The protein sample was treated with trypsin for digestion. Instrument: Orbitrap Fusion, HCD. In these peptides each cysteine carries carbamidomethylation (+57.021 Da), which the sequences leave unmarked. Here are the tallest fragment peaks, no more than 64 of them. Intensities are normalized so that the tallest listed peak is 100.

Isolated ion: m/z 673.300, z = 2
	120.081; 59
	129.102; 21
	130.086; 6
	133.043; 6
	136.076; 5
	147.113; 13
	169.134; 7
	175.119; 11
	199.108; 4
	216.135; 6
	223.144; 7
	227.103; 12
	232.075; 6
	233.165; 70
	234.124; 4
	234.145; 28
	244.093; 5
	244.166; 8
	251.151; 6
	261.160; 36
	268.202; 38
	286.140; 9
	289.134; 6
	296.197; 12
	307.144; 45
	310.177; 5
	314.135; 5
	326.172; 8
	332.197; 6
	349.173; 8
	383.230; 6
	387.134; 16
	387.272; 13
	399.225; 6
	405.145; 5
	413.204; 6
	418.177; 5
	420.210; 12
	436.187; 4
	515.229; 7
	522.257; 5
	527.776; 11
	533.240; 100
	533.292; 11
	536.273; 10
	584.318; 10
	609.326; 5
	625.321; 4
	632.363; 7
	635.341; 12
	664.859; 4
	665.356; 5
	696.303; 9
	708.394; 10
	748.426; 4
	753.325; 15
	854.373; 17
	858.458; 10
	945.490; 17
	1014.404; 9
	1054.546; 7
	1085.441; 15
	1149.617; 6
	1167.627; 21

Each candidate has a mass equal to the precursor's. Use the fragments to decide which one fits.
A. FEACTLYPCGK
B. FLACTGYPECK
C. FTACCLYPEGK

B, that is, FLACTGYPECK. Match counts for b and y ions: 1 for A, 11 for B and 1 for C.

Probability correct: 99%
Fragment annotation:
120.081 immonium F
129.102 y1-18
130.086 y1-17
133.043 immonium C(cam)
136.076 immonium Y
147.113 y1
199.108 internal PE-28
227.103 internal PE
232.075 internal AC
233.165 a2
261.160 b2
289.134 y2-18
307.144 y2
332.197 b3
387.134 internal PEC
418.177 y3-18
436.187 y3
515.229 y4-18
533.240 y4
696.303 y5
753.325 y6
854.373 y7
1014.404 y8
1085.441 y9